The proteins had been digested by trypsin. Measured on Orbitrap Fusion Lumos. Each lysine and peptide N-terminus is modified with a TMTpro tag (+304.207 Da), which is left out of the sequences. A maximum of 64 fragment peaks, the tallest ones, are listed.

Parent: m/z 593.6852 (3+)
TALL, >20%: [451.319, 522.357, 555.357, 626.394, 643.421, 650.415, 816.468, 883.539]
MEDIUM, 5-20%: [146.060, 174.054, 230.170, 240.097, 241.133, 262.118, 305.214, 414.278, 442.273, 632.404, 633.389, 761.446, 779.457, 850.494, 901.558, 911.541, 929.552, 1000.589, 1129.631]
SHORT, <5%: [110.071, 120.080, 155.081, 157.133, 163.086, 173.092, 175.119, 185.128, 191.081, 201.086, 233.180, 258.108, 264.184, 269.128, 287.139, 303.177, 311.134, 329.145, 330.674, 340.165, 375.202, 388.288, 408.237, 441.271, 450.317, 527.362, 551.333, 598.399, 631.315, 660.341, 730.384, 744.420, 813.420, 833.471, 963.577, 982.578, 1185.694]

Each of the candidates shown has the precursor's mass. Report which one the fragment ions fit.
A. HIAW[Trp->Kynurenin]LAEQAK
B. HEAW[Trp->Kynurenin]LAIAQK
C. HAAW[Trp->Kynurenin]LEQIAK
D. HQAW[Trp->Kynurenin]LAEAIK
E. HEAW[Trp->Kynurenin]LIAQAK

The answer is A, HIAW[Trp->Kynurenin]LAEQAK. Compare the matched b and y ions: 13 for A, 4 for B, 3 for C, 2 for D and 5 for E.

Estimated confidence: 90%
What each peak is:
mz,ion
110.071,imm(H)
157.133,internal-IA-CO
173.092,internal-AE-CO
185.128,internal-IA
201.086,internal-AE
240.097,internal-EQ-H2O
258.108,internal-EQ
262.118,internal-AW[Trp->Kynurenin]
305.214,tag ion
311.134,internal-AEQ-H2O
329.145,internal-AEQ
375.202,internal-IAW[Trp->Kynurenin]
414.278,a1
442.273,b1
451.319,y1
522.357,y2
527.362,a2
555.357,b2
598.399,a3
626.394,b3
632.404,y3-H2O
633.389,y3-NH3
650.415,y3
761.446,y4-H2O
779.457,y4
816.468,b4
833.471,y5-NH3
850.494,y5
901.558,a5
911.541,b5-H2O
929.552,b5
963.577,y6
982.578,b6-H2O
1000.589,b6
1129.631,b7